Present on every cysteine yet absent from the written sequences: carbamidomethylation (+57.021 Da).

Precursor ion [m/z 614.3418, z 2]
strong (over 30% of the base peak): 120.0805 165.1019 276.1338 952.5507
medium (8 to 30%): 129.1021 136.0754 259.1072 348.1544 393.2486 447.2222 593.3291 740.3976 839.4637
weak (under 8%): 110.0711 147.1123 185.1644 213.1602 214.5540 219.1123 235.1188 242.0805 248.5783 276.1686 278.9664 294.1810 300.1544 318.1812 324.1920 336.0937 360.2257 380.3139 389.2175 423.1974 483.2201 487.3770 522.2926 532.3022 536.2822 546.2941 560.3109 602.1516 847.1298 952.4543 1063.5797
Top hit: FQIVFAEVFK [firm]
Chemical formula: C62H90N12O14
Explained intensity: 74%
Bond coverage: 8 of 9
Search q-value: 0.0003
Precursor neutral mass: 1226.669 Da
Marked peaks: 147.11 -> y1; 294.18 -> y2; 393.25 -> y3; 522.29 -> y4; 593.33 -> y5; 740.40 -> y6; 839.46 -> y7; 952.55 -> y8; 276.13 -> b2; 389.22 -> b3; 129.10 -> y1-H2O; 276.17 -> y2-H2O; 259.11 -> b2-NH3; 185.16 -> internal IV-CO; 213.16 -> internal IV; 219.11 -> internal FA; 300.15 -> internal AEV; 318.18 -> internal VFA; 348.15 -> internal FAE; 360.23 -> internal IVF; 447.22 -> internal VFAE; 120.08 -> imm. F

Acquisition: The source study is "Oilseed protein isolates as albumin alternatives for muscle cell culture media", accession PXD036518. The sample: organism: Glycine max; material: soybean protein isolate; extract: alkaline extraction, acid precipitation, soluble at pH 7.2, ultrafiltration 3 kDa. Protease: trypsin. Precursors were fragmented using HCD; instrument: Orbitrap Exploris 480.